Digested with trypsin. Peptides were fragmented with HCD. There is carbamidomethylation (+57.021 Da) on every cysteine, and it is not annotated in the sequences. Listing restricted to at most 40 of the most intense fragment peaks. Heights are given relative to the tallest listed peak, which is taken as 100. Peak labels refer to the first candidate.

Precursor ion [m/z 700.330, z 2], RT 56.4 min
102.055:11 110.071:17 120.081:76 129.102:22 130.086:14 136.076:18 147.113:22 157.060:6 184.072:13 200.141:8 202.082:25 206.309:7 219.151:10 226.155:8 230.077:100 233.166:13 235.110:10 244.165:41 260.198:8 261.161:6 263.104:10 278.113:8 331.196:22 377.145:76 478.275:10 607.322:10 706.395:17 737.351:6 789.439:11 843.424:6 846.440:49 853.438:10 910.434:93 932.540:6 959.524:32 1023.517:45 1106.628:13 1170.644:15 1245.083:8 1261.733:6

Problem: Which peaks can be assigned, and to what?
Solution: 147.113 y1 +K, 244.165 y2 +P, 331.196 y3 +S, 910.434 y8, 1023.517 y9 +L, 230.077 b2 +ND, 377.145 b3 +F, 129.102 y1-H2O, 130.086 y1-NH3, 226.155 y2-H2O, 846.440 y8-CH4SO, 959.524 y9-CH4SO, 202.082 a2, 233.166 internal FL-CO, 235.110 internal FS, 261.161 internal FL, 263.104 internal DF, 102.055 imm. E, 120.081 imm. F

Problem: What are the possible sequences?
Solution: NDFLGM[Oxidation]VEFSPK
Assignment confidence: 99%
Close rivals: none close